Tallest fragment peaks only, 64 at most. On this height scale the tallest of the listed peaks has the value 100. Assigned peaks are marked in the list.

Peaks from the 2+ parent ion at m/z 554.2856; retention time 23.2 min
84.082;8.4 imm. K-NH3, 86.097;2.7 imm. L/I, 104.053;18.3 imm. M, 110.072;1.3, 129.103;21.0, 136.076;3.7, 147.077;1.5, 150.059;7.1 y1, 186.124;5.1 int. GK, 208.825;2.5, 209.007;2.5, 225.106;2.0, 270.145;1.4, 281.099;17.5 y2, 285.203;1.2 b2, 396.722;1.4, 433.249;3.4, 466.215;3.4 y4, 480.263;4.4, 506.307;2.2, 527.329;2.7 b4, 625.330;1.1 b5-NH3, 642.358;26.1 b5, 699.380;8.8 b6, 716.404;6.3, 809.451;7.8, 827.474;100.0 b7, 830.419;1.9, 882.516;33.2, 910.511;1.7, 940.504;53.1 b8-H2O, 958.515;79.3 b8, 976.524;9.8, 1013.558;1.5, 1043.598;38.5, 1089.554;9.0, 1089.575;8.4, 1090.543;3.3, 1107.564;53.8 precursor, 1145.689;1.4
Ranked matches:
#1 KRLEDGKMM	near certain
Monoisotopic mass: 1106.5576 Da
Precursor error: -0.9 ppm
Share of listed intensity explained: 70%
Backbone bonds with an ion: 6 of 8
Measured neutral mass: 1106.557 Da

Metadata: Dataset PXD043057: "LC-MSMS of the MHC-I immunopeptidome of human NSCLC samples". The sample derives from Homo sapiens. Recorded for this sample: material: lung tumor tissue; clinical group: non-small cell lung carcinoma; extract: MHC class I immunoprecipitation (W6/32), eluted peptides. Take into account that no protease digestion was applied to these peptides. Instrument used: orbitrap.